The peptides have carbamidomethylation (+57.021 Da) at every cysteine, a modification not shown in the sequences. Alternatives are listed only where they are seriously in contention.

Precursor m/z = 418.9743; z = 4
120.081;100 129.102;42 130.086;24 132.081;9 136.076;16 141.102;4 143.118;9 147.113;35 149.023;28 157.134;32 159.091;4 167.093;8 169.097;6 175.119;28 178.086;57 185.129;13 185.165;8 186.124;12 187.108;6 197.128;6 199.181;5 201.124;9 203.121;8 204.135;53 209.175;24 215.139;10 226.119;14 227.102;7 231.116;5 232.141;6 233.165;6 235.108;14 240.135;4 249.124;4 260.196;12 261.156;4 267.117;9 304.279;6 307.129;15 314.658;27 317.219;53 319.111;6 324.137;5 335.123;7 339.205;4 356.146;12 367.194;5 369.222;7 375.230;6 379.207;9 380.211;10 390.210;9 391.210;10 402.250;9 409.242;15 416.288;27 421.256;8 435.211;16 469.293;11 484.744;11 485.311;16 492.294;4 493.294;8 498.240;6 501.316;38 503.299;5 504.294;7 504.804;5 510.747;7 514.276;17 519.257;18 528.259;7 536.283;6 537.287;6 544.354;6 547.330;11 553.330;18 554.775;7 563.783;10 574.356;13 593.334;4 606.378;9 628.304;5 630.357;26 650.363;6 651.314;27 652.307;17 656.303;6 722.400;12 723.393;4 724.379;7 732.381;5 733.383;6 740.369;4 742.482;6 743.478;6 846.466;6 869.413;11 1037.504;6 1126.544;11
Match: KTFHPEEVSAMVLGK, 99%
Molecular formula: C75H121N19O22S; Calculated monoisotopic mass: 1671.8654 Da; Error: +1.6 ppm; Share of listed intensity explained: 37%; Backbone bonds with an ion: 10 of 14; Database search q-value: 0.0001; Protein match: Heat shock protein HSP70 (TGGT1_273760, A0A125YP12); Location: 113-127; Organism: Toxoplasma gondii; Stretches of unproven order: K1-H4, P5-E6
Peak labels:
m/z 120.081: F immonium
m/z 129.102: y1-H2O
m/z 130.086: y1-NH3
m/z 147.113: y1
m/z 186.124: y2-H2O
m/z 187.108: y2-NH3
m/z 204.135: y2
m/z 317.219: y3
m/z 356.146: PEE internal
m/z 416.288: y4
m/z 435.211: b7²⁺
m/z 484.744: b8²⁺
m/z 514.276: b4
m/z 519.257: b9-H2O²⁺
m/z 528.259: b9²⁺
m/z 547.330: y5
m/z 554.775: b10-H2O²⁺
m/z 563.783: b10²⁺
m/z 740.369: b6
m/z 869.413: b7
m/z 1037.504: b9-H2O
m/z 1126.544: b10

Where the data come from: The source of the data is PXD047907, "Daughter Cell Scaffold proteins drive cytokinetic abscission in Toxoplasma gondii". This one is from Toxoplasma gondii GT1. The study characterises Daughter Cell Scaffold proteins (DCS1, DCS2, PP2A-B2/DCS3) needed for cytokinetic abscission in Toxoplasma gondii tachyzoites. HA-tagged auxin-degradable strains and the parental Tir1 strain were used in anti-HA co-immunoprecipitations, with input and bound fractions analysed by mass spectrometry to find interacting partners. Sample conditions: material: tachyzoites. Protease: trypsin. Measured on Q Exactive.